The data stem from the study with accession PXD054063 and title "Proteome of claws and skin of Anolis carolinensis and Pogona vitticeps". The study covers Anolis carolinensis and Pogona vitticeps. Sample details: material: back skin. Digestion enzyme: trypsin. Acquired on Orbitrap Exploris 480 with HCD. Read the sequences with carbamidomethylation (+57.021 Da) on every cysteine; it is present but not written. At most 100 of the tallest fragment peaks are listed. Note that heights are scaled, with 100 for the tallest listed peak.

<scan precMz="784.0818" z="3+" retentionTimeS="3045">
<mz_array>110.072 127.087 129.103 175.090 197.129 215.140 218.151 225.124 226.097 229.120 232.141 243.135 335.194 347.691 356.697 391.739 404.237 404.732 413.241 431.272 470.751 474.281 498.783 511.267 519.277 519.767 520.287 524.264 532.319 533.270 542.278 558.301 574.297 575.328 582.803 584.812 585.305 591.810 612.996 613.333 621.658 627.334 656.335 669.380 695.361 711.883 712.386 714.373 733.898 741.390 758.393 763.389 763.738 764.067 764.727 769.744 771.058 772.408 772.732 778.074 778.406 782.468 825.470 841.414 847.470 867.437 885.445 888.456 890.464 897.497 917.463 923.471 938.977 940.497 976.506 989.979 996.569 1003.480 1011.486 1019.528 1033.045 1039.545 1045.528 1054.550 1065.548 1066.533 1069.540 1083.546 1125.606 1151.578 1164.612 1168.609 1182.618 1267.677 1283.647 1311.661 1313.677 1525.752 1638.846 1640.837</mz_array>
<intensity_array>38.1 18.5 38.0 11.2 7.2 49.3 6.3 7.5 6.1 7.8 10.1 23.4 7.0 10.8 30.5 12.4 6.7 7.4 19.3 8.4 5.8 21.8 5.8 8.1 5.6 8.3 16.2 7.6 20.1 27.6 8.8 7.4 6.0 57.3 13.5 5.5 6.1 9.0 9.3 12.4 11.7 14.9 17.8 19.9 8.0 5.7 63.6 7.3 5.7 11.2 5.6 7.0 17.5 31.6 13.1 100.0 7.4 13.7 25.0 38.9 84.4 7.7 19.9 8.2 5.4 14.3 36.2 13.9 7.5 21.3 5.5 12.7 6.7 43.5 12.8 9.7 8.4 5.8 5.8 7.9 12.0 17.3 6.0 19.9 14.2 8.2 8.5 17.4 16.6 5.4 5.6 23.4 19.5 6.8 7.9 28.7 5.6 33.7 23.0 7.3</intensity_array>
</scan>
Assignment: EILDSRGNPTVEVDLHTAK[+43.0058]GR
Estimated probability: 90%
Modifications: carbamylation on K19; Intensity explained: 57%; Cleavages seen: 12 of 20; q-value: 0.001; Protein match: Beta-enolase (ENO3, A0ABM5EJR9); Position in protein: 10-30
Identified fragments:
ion	m/z
imm H	110.07
a2	215.14
b2-H2O	225.12
LD internal	229.12
y2	232.14
b2	243.14
y6-H2O++	347.69
y6++	356.70
y7-H2O++	404.24
y7++	413.24
y8++	470.75
y4	474.28
y9++	520.29
b10-H2O++	533.27
b10++	542.28
y5-NH3	558.30
y5	575.33
b11-H2O++	582.80
y10++	584.81
b11++	591.81
b12++	656.34
y6-NH3	695.36
y6	712.39
b6	714.37
b14++	763.39
parent-H2O+++	778.07
parent-NH3+++	778.41
y7	825.47
b8-H2O	867.44
b8	885.45
b16++	888.46
y8-NH3	923.47
b17++	938.98
y8	940.50
y19++	1054.55
b10	1083.55
y10-NH3	1151.58
b11-H2O	1164.61
y10	1168.61
b11	1182.62
y11	1267.68
b12	1311.66
b14	1525.75
b15	1638.85